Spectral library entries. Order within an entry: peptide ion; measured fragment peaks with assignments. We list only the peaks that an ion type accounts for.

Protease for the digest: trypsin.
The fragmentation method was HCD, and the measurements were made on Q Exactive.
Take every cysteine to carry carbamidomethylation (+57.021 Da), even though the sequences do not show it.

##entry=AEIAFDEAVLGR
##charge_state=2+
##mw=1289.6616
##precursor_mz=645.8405
m/z|Rel. Int.|assignment
120.081|326|immonium F
143.118|182|int AV-CO
157.133|155|int IA-CO
171.112|233|int AV
173.092|361|a2
175.118|344|y1
185.128|271|int IA
201.087|1000|b2
232.140|159|y2
270.181|120|int VLG
314.171|366|b3
345.224|173|y3
385.209|106|b4
444.292|101|y4
515.332|301|y5
759.399|447|y7
906.463|755|y8
977.504|735|y9
1090.593|219|y10
$$$$
Est. probability: 99%

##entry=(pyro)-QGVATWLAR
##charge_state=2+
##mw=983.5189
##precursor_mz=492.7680
m/z|Rel. Int.|assignment
155.081|132|int AT-H2O
159.091|115|immonium W
173.091|219|int AT
175.118|415|y1
229.129|79|y2-NH3
240.133|402|a3
246.155|456|y2
268.129|348|b3
311.169|112|a4
339.164|165|b4
342.216|83|y3-NH3
350.199|151|y6-H2O^2
359.240|550|y3
422.202|212|b5-H2O
440.214|76|b5
545.319|1000|y4
608.275|164|b6-H2O
646.364|518|y5
699.390|190|y6-H2O
700.383|70|y6-NH3
717.400|310|y6
$$$$
Est. probability: 99%

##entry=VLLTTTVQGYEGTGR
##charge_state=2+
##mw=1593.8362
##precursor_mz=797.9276
m/z|Rel. Int.|assignment
136.075|120|immonium Y
175.119|204|y1
185.165|762|a2
197.128|83|int LT-H2O
201.124|118|int TV
213.159|1000|b2
215.139|176|int LT
227.174|102|int LL
228.134|221|int VQ
326.244|168|b3
390.208|280|y4
409.280|101|b4-H2O
427.290|80|b4
519.250|112|y5
682.313|88|y6
739.336|624|y7
849.381|90|y8-H2O
850.368|233|y8-NH3
867.393|701|y8
966.461|371|y9
1067.511|478|y10
1168.557|491|y11
1269.607|553|y12
1382.689|204|y13
$$$$
Est. probability: 99%